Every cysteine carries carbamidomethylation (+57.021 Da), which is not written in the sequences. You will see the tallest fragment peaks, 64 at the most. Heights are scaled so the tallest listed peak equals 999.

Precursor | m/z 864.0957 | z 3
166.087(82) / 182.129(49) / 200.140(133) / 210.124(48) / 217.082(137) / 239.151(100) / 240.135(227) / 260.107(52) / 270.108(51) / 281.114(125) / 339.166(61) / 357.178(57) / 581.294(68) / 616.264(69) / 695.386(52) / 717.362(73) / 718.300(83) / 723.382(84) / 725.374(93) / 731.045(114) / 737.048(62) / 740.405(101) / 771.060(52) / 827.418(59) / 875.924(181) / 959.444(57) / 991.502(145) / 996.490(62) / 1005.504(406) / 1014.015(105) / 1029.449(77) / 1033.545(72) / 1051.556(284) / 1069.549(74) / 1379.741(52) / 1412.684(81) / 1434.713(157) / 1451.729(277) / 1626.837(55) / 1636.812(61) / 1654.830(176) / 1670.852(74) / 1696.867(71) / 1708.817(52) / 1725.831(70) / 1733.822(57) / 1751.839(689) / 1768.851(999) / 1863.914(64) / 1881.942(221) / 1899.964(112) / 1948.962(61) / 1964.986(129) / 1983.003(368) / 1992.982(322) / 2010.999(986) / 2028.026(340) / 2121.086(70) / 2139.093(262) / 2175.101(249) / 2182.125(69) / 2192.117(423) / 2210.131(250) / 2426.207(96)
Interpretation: QVEIRNPVDREDTTDLQKATDF [99%]
Formula: C109H176N32O41
Monoisotopic mass: 2589.2671 Da
Precursor error: -0.7 ppm
Intensity explained: 51%
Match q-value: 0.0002
Cleavage: one end was not made by the enzyme
Residues the ladder does not order: Q1-E3, I4-N6, P7-D9, R10-D12, A19-T20
Labelled peaks: 166.087 = y1; 281.114 = y2; 581.294 = y5; 357.178 = b3; 740.405 = b6; 1051.556 = b9; 1451.729 = b12; 827.418 = b14++; 1768.851 = b15; 1881.942 = b16; 1005.504 = b17++; 1069.549 = b18++; 210.124 = b2-H2O; 339.166 = b3-H2O; 723.382 = b6-NH3; 1033.545 = b9-H2O; 1434.713 = b12-NH3; 717.362 = b12-H2O++; 1751.839 = b15-NH3; 875.924 = b15-H2O++; 1863.914 = b16-H2O; 1992.982 = b17-NH3; 996.490 = b17-H2O++; 2192.117 = b19-NH3; 200.140 = a2; 217.082 = int(DT)

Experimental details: Species: Caenorhabditis elegans. Sample details: strain: syp-4::ha(ie29); gfp::cosa-1(meIs8); genotype: HA-tagged SYP-4, GFP-tagged COSA-1; material: meiotic nuclei from germline; time: young adult (48 hours after L1); medium: peptone-enriched nematode growth medium with E. coli OP50; treatment: bait: anti-HA antibody (SYP-4::HA); extract: anti-HA immunoprecipitation, in-gel digestion. The sample was digested using chymotrypsin.